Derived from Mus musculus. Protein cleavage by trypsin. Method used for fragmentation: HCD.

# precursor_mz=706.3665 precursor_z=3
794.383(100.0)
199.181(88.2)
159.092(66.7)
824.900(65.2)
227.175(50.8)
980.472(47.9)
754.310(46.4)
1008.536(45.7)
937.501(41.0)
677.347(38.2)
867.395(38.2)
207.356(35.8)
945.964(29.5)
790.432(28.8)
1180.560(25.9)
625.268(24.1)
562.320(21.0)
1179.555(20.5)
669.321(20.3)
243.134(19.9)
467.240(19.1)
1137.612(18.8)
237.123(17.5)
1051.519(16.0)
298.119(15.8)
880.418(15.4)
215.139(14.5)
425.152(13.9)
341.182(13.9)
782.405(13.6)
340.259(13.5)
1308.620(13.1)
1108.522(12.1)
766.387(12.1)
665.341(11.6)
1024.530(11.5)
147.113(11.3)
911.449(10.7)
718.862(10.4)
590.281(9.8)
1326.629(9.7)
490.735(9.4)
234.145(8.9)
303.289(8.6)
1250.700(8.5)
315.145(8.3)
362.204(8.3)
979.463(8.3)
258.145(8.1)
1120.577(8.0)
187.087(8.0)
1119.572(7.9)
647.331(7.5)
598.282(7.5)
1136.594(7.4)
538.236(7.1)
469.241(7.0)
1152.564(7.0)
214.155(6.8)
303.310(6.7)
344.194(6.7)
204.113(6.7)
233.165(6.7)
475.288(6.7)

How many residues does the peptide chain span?
18 residues in total.

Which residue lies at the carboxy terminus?
Lysine [K].

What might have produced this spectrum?
LILEPDKQEALIESLC(+45.99)EK, probability 0.99

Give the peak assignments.
- y1, 147.11
- a2, 199.18
- internal-LE-CO, 215.14
- b2, 227.18
- internal-LE, 243.13
- y2-H2O, 258.15
- b3, 340.26
- internal-PDK, 341.18
- y3, 425.15
- internal-PDKQ, 469.24
- y4, 538.24
- internal-PDKQE, 598.28
- y5, 625.27
- internal-PDKQEA, 669.32
- y12^2, 718.86
- y6, 754.31
- b14^2, 790.43
- y14^2, 824.90
- y7, 867.40
- y15-H2O^2, 880.42
- y16^2, 945.96
- y8, 980.47
- y9, 1051.52
- b10, 1137.61
- y10, 1180.56
- b11, 1250.70
- y11, 1308.62

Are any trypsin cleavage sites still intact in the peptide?
1 missed, following K7.

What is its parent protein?
Eukaryotic translation initiation factor 3 subunit M (Eif3m, Q99JX4), residues 72 to 89.